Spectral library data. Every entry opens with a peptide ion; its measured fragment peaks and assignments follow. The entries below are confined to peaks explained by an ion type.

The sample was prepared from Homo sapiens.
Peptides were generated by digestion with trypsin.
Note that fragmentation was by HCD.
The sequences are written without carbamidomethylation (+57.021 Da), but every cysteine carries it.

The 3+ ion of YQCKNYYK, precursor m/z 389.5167
101.071 2 imm(Q)
129.102 25 y1-H2O
130.086 11 y1-NH3
133.043 2 imm(C(cam))
136.076 100 imm(Y)
147.113 20 y1
275.103 2 b2-NH3
289.132 2 internal CK
292.129 4 b2
292.165 2 y2-H2O
310.176 9 y2
358.192 2 y5 2+
383.838 2 p-NH3 3+
429.694 3 y6-NH3 2+
438.207 13 y6 2+
441.177 2 internal NYY
473.240 7 y3
493.726 29 y7-NH3 2+
502.237 2 y7 2+
570.255 2 y4-NH3
587.281 6 y4
677.272 4 b5-NH3
715.371 3 y5
840.336 2 b6-NH3
P(correct): 0.99

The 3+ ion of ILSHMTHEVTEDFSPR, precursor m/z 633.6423
110.072 23 imm(H)
120.082 15 imm(F)
173.130 6 internal LS-CO
175.120 11 y1
199.181 69 a2
201.124 14 internal LS
225.099 24 internal SH
227.176 29 b2
255.146 13 y2-NH3
272.173 14 y2
356.139 14 internal SHM
359.205 16 y3
410.713 19 b7 2+
475.234 55 b8 2+
506.274 63 y4
524.767 16 b9 2+
558.253 16 y14 3+
566.284 11 b10-H2O 2+
575.294 7 b10 2+
595.949 10 y15 3+
596.281 14 y15 3+ isotope
608.792 10 y10 2+
621.301 42 y5
627.636 9 p-H2O 3+
724.827 13 y12 2+
750.344 46 y6
792.417 6 a7
793.356 16 y13 2+
820.419 10 b7
827.871 15 y14-H2O 2+
836.875 74 y14 2+
851.391 100 y7
893.415 23 y15 2+
949.464 9 b8
950.462 53 y8
1079.506 25 y9
1216.556 16 y10
1317.614 15 y11
P(correct): 0.99

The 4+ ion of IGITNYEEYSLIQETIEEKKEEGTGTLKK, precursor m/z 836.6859
129.102 83 y1-H2O
130.086 19 y1-NH3
136.076 91 imm(Y)
143.118 18 a2
147.113 23 y1
171.113 24 b2
201.123 19 internal SL
215.139 19 internal IT
216.098 49 internal TN
242.149 22 internal IQ
250.118 19 internal NY-CO
258.108 20 internal QE
265.118 23 internal YE-CO
272.159 16 internal GIT
275.207 26 y2
278.113 18 internal NY
293.113 25 internal YE
359.156 16 internal QET
422.154 21 internal YEE
482.260 19 b5-NH3
645.327 17 b6-NH3
704.429 32 y7
845.962 55 y15 2+
901.476 22 y16-H2O 2+
910.483 48 y16 2+
920.438 33 b8
944.503 17 y9-H2O
962.519 30 y9
966.005 100 y17-NH3 2+
974.512 77 y17 2+
1031.058 56 y18 2+
1087.603 16 y19 2+
1088.104 26 y19 2+ isotope
1090.617 21 y10
1131.114 35 y20 2+
1131.618 53 y20 2+ isotope
1152.516 39 b10-H2O
1170.525 18 b10
1266.608 18 b11-NH3
1277.170 22 y22 2+
1341.700 23 y23 2+
1476.803 22 y13
P(correct): 0.99

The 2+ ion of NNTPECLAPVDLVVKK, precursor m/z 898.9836
129.102 35 y1-H2O
147.113 7 y1
199.108 13 internal TP
201.099 5 a2
212.067 34 b2-NH3
216.098 7 internal NT
227.103 21 internal PE
228.170 13 internal VK
229.093 100 b2
246.127 5 internal CL-CO
257.198 5 y2-H2O
274.122 4 internal CL
275.208 21 y2
290.081 5 internal EC
312.131 9 b3-H2O
312.155 21 internal PVD
313.114 19 b3-NH3
328.186 7 internal VDL
330.141 33 b3
345.160 9 internal CLA
374.276 18 y3
387.133 39 internal PEC
425.239 26 internal PVDL
427.255 6 internal VDLV
473.345 10 y4
500.217 17 internal PECL
524.307 31 internal PVDLV
571.254 31 internal PECLA
586.428 21 y5
623.377 18 internal PVDLVV
701.457 9 y6
734.414 13 y13 2+
775.935 7 y14-H2O 2+
968.613 50 y9
1081.696 21 y10
1241.727 22 y11
1370.770 9 y12
1467.823 62 y13
P(correct): 0.99